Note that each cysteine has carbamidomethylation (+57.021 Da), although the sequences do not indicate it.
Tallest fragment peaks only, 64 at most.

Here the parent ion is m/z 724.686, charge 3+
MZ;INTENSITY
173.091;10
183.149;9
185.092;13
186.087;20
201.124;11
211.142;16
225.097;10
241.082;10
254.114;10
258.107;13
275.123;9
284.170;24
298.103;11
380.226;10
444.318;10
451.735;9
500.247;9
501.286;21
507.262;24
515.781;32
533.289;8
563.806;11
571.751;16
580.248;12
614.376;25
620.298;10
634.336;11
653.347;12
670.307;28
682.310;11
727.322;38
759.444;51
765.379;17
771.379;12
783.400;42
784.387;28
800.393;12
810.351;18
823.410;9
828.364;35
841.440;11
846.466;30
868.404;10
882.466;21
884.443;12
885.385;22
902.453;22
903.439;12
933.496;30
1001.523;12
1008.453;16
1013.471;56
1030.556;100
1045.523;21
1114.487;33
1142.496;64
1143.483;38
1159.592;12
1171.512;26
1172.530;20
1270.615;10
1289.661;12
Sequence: MREYFTGQEPSSPSMALLK (99%)
Modifications: none
Formula: C95H150N24O30S2
Matched intensity: 51%
Cleavages seen: 11 of 18
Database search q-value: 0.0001
Protein's organism: Bacillus atrophaeus
Peak labels: {"y10": 1030.556, "b9": 1142.496, "b18 2+": 1013.471, "y7": 759.444, "b5": 727.322, "b6": 828.364, "a9": 1114.487, "y10 2+": 515.781, "y9": 933.496, "y8": 846.466, "y10-NH3 2+": 507.262, "b7": 885.385, "int GQ": 186.087, "b6-H2O": 810.351, "b9 2+": 571.751, "int PS": 185.092, "int QE": 258.107, "b4": 580.248, "y11": 1159.592, "y12-NH3": 1270.615, "y4": 444.318, "y7 2+": 380.226}
Probable second peptide in the scan: TALKQDQLDLYVIGDVDHK [z=3] - b2 173.091, y2 284.170, y7 783.400, y8 882.466, y9 1045.523, b11 1289.661

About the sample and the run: The analysed material came from Bacillus atrophaeus ATCC 9372. Shotgun proteomics was used to catalogue the proteome of Bacillus atrophaeus spores, a biological indicator used to test decontamination procedures. Four spore protein samples were analysed. Sample details: strain: ATCC 9372; material: spores; extract: SDS-PAGE single band, trypsin digest. The proteins were cleaved with trypsin. Instrument of acquisition: Q Exactive HF.